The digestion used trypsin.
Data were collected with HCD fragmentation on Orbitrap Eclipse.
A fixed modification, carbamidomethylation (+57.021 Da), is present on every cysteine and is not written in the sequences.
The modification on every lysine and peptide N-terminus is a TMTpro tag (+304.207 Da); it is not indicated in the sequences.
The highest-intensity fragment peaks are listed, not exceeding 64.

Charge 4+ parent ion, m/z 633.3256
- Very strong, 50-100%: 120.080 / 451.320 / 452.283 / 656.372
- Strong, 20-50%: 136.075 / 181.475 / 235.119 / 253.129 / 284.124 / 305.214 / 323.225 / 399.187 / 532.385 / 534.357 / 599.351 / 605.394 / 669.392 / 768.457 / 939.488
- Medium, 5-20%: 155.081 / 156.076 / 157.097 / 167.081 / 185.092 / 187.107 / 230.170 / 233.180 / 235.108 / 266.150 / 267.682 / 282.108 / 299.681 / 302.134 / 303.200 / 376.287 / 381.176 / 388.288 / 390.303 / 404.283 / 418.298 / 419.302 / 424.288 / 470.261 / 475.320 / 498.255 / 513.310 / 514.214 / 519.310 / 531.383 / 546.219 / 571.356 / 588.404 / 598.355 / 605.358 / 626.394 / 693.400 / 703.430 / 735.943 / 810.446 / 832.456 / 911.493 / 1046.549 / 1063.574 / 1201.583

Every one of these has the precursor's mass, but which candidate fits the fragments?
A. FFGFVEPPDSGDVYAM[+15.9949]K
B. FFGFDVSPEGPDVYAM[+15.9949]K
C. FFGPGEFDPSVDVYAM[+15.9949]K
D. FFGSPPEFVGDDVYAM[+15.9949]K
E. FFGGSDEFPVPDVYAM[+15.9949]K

FFGPGEFDPSVDVYAM[+15.9949]K, candidate C. Number of matched b and y ions: 9 for A, 9 for B, 12 for C, 9 for D and 9 for E.

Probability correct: 99%
Fragment matches: imm(F) at 120.080, imm(Y) at 136.075, int(GP) at 155.081, int(PS-CO) at 157.097, int(PS-H2O) at 167.081, int(PS) at 185.092, int(SV) at 187.107, int(YA) at 235.108, y2-CH4SO++ at 267.682, int(PGE) at 284.124, y2++ at 299.681, int(SVD) at 302.134, cleaved tag at 305.214, int(DPSV) at 399.187, a1 at 424.288, y1 at 451.320, b1 at 452.283, int(PSVDV) at 498.255, y2-CH4SO at 534.357, int(PGEFD) at 546.219, a2 at 571.356, y2 at 598.355, b2 at 599.351, y3-CH4SO at 605.394, b3 at 656.372, y3 at 669.392, y4-CH4SO at 768.457, b5 at 810.446, y4 at 832.456, a6 at 911.493, b6 at 939.488, y6 at 1046.549, b8 at 1201.583